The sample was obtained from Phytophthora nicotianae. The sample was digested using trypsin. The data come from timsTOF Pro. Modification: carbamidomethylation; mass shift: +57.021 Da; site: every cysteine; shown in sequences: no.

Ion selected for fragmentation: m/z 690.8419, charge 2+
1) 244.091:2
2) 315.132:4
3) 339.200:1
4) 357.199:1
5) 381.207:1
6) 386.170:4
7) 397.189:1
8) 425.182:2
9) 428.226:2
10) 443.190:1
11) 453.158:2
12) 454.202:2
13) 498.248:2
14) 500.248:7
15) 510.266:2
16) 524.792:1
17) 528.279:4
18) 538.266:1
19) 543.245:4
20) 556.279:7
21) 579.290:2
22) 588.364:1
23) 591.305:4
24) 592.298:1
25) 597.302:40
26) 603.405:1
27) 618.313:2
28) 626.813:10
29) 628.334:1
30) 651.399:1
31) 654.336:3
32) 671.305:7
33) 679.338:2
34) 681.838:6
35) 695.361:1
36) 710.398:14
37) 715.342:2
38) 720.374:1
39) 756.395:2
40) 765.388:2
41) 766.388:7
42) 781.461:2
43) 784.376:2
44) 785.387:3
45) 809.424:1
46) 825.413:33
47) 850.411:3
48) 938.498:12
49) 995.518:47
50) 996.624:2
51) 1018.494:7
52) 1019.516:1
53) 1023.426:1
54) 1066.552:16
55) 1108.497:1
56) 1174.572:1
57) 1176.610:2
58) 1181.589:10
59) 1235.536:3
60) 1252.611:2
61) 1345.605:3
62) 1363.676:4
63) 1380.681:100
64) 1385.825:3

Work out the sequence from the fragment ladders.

Precursor m/z 690.8419 at 2+ works out to 1379.669 Da neutral mass.

Start at 19.018 (water plus a proton) and follow the y series from the C-terminus:
y(n) 500.248: +481.230 = an open gap
y(n) 597.302: +97.054 = P
y(n) 825.413: +228.111 = possibly D + L/I, or E + V, or M + P
y(n) 938.498: +113.085 = L/I
y(n) 995.518: +57.020 = G
y(n) 1066.552: +71.034 = A
y(n) 1181.589: +115.037 = D
y(n) 1252.611: +71.022 = A
MH+ minus the last y ion: 128.07 = possibly Q, or A + G

For the b series, read from the N-terminus and start from a proton (1.007):
b(n) 315.132: +314.125 = possibly Q + W
b(n) 386.170: +71.038 = A
b(n) 443.190: +57.020 = G
b(n) 556.279: +113.089 = L/I
b(n) 671.305: +115.026 = D
b(n) 784.376: +113.071 = L/I
b(n) 1018.494: +234.118 = possibly A + Y, or F + S, or H + P
Gap between the last b ion and the whole peptide (MH+, less water): 344.17 = an open gap

Across the two ladders, b 1018.494 to the complement of y 500.248: 137.06 = H

That gives [128.07 Da]ADAGLDLPH[344.17 Da]; these steps do not settle the rest. I and L are not distinguished.

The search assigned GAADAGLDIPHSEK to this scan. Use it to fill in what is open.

GA weighs 128.059, for the gap of 128.07.
SEK weighs 344.170, for the gap of 344.17.
Its calculated mass is 1379.668 Da, and the precursor gives 1379.669.

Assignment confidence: high
Identified fragments: b4 (315.132); b5 (386.170); b6-H2O (425.182); b6 (443.190); y4 (500.248); a7 (528.279); b7-H2O (538.266); b7 (556.279); y5-H2O (579.290); y11^2 (591.305); y5 (597.302); y12^2 (626.813); b8 (671.305); parent-H2O^2 (681.838); a9 (756.395); b9-H2O (766.388); b9 (784.376); y7 (825.413); y8 (938.498); y9 (995.518); b11 (1018.494); y10 (1066.552); y11 (1181.589); y12 (1252.611); parent (1380.681)